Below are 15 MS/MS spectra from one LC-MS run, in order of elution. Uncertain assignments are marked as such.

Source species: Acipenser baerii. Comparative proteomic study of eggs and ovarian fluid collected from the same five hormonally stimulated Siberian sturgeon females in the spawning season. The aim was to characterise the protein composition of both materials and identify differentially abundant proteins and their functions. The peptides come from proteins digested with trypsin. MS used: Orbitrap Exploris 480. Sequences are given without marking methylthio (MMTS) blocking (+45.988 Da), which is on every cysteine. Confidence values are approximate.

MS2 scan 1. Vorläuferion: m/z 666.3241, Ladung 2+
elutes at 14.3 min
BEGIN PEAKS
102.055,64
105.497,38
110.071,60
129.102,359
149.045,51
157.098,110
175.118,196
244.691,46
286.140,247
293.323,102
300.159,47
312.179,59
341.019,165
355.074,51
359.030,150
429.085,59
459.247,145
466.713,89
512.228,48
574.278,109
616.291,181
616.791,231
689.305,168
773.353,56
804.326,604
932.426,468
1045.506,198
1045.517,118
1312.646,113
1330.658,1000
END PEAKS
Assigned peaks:
175.118	y1 +R
312.179	y2 +H
459.247	y3 +F
574.278	y4 +D
689.305	y5 +D
804.326	y6 +D
932.426	y7 +K
466.713	y7++
1045.506	y8 +L
616.291	y10++ +GE
157.098	b2 +VG
286.140	b3 +E
129.102	a2
300.159	int(GEL)
102.055	imm(E)
110.071	imm(H)
616.791	y10++ isotope
Best candidate: VGELKDDDFHR at M+1 [0.99]

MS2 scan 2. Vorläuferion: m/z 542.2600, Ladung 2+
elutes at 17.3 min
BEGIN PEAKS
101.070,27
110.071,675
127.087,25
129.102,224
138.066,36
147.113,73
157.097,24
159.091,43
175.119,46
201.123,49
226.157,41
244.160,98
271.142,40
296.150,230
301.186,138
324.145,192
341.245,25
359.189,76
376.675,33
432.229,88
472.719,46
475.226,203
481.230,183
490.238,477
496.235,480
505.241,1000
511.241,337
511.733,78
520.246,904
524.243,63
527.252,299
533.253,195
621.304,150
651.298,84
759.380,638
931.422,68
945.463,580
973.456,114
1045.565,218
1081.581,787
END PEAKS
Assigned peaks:
147.113	y1 +K
301.186	y3 +GP
432.229	y4 +M
759.380	y8
945.463	y9 +W
324.145	b2 +HW
651.298	b6
129.102	y1-H2O
226.157	y2-H2O
296.150	a2
533.253	parent-NH3++
110.071	imm(H)
159.091	imm(W)
Best candidate: HWGGNVMGPK at M+1 [0.90]

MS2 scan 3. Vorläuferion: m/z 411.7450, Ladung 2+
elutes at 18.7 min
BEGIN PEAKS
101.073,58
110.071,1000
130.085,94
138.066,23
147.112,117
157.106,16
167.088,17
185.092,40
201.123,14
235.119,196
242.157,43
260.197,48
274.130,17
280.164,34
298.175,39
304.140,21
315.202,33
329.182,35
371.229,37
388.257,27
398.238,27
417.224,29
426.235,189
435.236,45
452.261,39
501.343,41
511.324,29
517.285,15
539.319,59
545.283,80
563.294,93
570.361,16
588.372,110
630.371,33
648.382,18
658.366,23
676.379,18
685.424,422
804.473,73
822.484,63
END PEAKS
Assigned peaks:
147.112	y1 +K
260.197	y2 +I
388.257	y3 +Q
501.343	y4 +L
588.372	y5 +S
685.424	y6 +P
235.119	b2 +HP
435.236	b4 +SL
563.294	b5 +Q
676.379	b6 +I
130.085	y1-NH3
371.229	y3-NH3
570.361	y5-H2O
304.140	b3-H2O
417.224	b4-H2O
545.283	b5-H2O
658.366	b6-H2O
648.382	a6
822.484	parent
185.092	int(PS)
201.123	int(SL)
280.164	int(PSL-H2O)
298.175	int(PSL)
329.182	int(SLQ)
426.235	int(PSLQ)
539.319	int(PSLQI)
110.071	imm(H)
Best candidate: HPSLQIK [0.99]

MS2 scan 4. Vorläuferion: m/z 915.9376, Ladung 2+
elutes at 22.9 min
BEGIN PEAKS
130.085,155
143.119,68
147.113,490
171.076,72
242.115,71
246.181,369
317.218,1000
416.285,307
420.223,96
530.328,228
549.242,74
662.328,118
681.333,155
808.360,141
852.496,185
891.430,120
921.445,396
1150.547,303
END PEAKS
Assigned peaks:
147.113	y1 +K
246.181	y2 +V
317.218	y3 +A
416.285	y4 +V
530.328	y5 +N
808.360	b8
921.445	b9 +L
1150.547	b12 +SAA
130.085	y1-NH3
171.076	b2-H2O
242.115	b3-H2O
549.242	int(PENHA)
662.328	int(PENHAL)
Best candidate: STAPENHALSAACNVAVK at M+2 [0.90]
Source protein: Vitellogenin (EOD39_13742, A0A662YPA3); Location: 555-572

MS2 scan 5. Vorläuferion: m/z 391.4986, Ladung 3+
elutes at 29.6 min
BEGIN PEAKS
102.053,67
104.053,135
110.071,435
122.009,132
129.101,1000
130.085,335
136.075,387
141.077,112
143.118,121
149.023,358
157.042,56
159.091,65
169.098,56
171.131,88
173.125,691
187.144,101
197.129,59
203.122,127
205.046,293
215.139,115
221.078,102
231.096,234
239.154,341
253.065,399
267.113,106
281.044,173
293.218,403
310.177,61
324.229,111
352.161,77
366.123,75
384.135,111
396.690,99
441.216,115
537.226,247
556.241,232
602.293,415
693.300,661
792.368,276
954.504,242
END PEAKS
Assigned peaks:
310.177	y2 +YK
441.216	y3 +M
556.241	y4 +D
693.300	y5 +H
792.368	y6 +V
396.690	y6++
129.101	y1-H2O
130.085	y1-NH3
221.078	a2
352.161	int(VHD)
384.135	int(HDM)
104.053	imm(M)
110.071	imm(H)
136.075	imm(Y)
Best candidate: VCMVHDMYK at M+1 [0.99]

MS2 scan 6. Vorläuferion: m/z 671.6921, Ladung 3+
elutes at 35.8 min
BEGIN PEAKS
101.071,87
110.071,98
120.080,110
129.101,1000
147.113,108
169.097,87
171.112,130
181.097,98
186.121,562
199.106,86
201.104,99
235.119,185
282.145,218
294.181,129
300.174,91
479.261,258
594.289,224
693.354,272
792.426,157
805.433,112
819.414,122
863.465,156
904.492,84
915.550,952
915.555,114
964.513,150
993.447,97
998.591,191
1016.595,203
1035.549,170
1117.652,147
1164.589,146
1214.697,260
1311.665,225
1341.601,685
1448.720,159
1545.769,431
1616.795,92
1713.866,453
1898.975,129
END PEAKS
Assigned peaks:
147.113	y1 +K
294.181	y2 +F
479.261	y4 +GQ
594.289	y5 +D
693.354	y6 +V
792.426	y7 +V
863.465	y8 +A
964.513	y9 +T
1035.549	y10 +A
1164.589	y11 +E
1311.665	y12 +F
1448.720	y13 +H
1545.769	y14 +P
1616.795	y15 +A
1713.866	y16 +P
1898.975	y18 +GK
171.112	b2 +IG
129.101	y1-H2O
101.071	imm(Q)
110.071	imm(H)
120.080	imm(F)
Best candidate: IGKPAPHFEATAVVDGQFK at M+1 [0.99]
Source protein: Peroxiredoxin-2 (EOD39_16811, A0A444V508); Location: 23-41

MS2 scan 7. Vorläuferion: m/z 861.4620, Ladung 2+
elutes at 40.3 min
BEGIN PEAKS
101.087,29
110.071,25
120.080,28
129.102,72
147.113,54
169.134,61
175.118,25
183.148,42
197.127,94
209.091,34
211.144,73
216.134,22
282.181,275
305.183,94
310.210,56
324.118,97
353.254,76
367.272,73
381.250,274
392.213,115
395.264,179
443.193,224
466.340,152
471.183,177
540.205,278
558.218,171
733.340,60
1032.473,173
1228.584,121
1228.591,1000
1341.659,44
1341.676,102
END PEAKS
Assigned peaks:
147.113	y1 +K
733.340	y6
1032.473	y9 +GQN
1228.591	y11 +PV
1341.676	y12 +L
197.127	b2 +VP
310.210	b3 +L
381.250	b4 +A
129.102	y1-H2O
169.134	a2
353.254	a4
183.148	int(PL-CO)
211.144	int(PL)
282.181	int(PLA)
395.264	int(PLAL)
Best candidate: VPLALPVGQNSNEQQK [0.90]
Source protein: Vitellogenin (EOD39_12989, A0A662YPP2); Location: 1330-1345

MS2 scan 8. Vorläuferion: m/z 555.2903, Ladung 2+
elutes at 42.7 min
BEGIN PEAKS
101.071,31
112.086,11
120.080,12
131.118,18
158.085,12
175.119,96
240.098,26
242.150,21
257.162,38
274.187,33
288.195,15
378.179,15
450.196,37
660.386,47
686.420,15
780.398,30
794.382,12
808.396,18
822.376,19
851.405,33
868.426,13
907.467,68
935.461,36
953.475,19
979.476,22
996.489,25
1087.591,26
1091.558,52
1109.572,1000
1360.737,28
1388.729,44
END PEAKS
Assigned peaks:
175.119	y1 +R
660.386	y6
868.426	y8 +AD(na)
996.489	y9 +Q
242.150	b2 +IQ
450.196	b4 +AD(na)
822.376	b8
935.461	b9 +L
851.405	y8-NH3
794.382	a8
907.467	a9
1109.572	parent
101.071	imm(Q)
112.086	imm(R-NH3)
Best candidate: IQADAVMALR with a sodium ion in place of a proton (+21.982 Da); the site is not settled [0.90]

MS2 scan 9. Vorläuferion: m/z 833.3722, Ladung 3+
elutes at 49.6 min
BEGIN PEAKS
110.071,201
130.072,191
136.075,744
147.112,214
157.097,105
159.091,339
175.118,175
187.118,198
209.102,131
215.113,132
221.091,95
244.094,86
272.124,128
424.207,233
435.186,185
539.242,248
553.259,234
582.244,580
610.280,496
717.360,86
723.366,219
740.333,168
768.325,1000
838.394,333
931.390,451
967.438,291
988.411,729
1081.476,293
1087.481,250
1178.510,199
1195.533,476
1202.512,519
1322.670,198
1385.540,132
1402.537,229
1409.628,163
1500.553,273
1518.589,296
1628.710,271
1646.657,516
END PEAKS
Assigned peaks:
147.112	y1 +K
539.242	y4 +DNY
610.280	y5 +A
723.366	y6 +I
838.394	y7 +D
967.438	y8 +E
1081.476	y9 +N
1195.533	y10 +N
1409.628	y12 +DV
209.102	b2 +HA
582.244	b6
768.325	b7 +W
931.390	b8 +Y
988.411	b9 +G
1087.481	b10 +V
1202.512	b11 +D
1178.510	y10-NH3
740.333	a7
157.097	int(GV)
221.091	int(YG)
244.094	int(NE)
272.124	int(GVD)
435.186	int(YGVD)
110.071	imm(H)
136.075	imm(Y)
159.091	imm(W)
Best candidate: HAQGGMWYGVDVNNEDIADNYK at M+2 [0.99]
Source protein: T-complex protein 1 subunit eta (EOD39_11950, A0A444TW96); Location: 461-482

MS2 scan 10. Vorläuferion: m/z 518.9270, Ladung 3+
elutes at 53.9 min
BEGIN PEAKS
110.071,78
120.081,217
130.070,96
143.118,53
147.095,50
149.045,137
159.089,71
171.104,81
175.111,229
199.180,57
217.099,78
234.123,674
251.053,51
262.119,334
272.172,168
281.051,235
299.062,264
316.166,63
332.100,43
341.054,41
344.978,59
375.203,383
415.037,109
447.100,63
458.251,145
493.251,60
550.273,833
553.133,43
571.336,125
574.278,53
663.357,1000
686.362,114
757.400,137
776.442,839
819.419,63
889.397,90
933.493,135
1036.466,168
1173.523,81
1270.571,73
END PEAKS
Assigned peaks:
574.278	y4
889.397	y6 +WE
1036.466	y7 +F
1173.523	y8 +H
1270.571	y9 +P
550.273	b9-H2O++
143.118	a2
110.071	imm(H)
120.081	imm(F)
159.089	imm(W)
Best candidate: VALPHFWEHFDR at M+1 [0.75]; alternatively anything else [0.25]

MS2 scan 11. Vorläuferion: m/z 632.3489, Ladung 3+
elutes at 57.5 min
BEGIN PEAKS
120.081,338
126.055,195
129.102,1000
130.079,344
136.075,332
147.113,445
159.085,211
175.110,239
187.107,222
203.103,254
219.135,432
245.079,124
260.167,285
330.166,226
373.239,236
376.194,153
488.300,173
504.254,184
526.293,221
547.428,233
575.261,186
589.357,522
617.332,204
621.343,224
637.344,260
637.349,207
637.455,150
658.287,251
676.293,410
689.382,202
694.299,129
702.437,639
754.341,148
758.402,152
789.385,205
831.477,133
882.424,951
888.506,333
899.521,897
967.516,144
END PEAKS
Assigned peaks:
147.113	y1 +K
689.382	y6
899.521	y8 +PL
637.344	b7
882.424	b9 +MN
129.102	y1-H2O
Best candidate: KSGGLGHMNIPLLSDLNK at M+1 [0.85]; alternatively anything else [0.15]

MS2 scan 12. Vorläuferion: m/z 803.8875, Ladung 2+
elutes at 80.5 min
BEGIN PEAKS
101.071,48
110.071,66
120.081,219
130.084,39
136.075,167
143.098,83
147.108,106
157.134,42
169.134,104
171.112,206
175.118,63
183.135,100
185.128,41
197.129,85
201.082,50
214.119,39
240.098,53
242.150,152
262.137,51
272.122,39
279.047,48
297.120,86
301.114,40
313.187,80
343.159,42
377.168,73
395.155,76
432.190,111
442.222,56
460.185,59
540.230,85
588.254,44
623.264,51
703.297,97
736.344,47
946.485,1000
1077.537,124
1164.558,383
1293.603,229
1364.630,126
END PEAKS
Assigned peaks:
175.118	y1 +R
395.155	y3 +CA
623.264	y5 +LD
736.344	y6 +L
946.485	y8 +PL
1077.537	y9 +M
1164.558	y10 +S
1293.603	y11 +E
1364.630	y12 +A
171.112	b2 +VA
242.150	b3 +A
313.187	b4 +A
442.222	b5 +E
214.119	int(AAA)
272.122	int(AAE)
343.159	int(AAAE)
Best candidate: VAAAESMPLLLDCAR at M+1 [0.90]

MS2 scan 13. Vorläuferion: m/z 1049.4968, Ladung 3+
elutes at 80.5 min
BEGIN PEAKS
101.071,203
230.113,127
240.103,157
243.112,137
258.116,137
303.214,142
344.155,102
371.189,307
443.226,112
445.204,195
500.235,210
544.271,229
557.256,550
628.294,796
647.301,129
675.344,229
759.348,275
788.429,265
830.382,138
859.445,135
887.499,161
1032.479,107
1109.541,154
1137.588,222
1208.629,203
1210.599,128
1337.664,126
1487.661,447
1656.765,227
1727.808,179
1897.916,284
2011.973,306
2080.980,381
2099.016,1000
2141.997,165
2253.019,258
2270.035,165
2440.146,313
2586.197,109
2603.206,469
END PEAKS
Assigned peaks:
303.214	y2 +RK
675.344	y5 +QED
788.429	y6 +I
887.499	y7 +V
1137.588	y9 +SY
1208.629	y10 +A
1337.664	y11 +E
1656.765	y14 +GIC
1727.808	y15 +A
1897.916	y17 +GI
2141.997	y19 +EN(deam)
2270.035	y20 +Q
2440.146	y22 +GL
2603.206	y23 +Y
445.204	b4
544.271	b5 +V
2253.019	y20-NH3
2586.197	y23-NH3
230.113	int(TQ)
344.155	int(TQN)
443.226	int(TQNV)
101.071	imm(Q)
Best candidate: TTQNVYGLQEN(deam)GIAGICEASYVIQEDRK [0.98]
Source protein: Vitellogenin (E1AW13); Location: 131-158

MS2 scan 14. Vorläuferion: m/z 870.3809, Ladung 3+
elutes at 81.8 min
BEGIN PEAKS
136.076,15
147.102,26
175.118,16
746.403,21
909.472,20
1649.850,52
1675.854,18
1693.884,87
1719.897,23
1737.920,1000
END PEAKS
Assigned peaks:
746.403	y7
909.472	y8 +Y
136.076	imm(Y)
Best candidate: SEMEMAHLYSLCDAAYAQTEVAK at M+2 [0.60]; alternatively anything else [0.40]

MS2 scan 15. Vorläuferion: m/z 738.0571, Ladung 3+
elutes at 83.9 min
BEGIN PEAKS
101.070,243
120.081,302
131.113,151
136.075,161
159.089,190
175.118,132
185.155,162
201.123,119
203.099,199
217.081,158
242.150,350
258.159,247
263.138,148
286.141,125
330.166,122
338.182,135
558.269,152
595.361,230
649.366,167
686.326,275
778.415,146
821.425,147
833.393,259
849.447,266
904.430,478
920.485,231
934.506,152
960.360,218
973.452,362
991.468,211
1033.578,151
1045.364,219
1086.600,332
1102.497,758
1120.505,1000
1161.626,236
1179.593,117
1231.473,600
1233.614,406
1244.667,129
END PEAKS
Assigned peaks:
175.118	y1 +R
649.366	y5
778.415	y6 +E
849.447	y7 +A
920.485	y8 +A
1179.593	y10 +QM
821.425	b7
934.506	b8 +I
1033.578	b9 +V
1161.626	b10 +Q
338.182	b6-H2O++
101.070	imm(Q)
120.081	imm(F)
Best candidate: LVQTNHQIVQMAAELVFDR [0.99]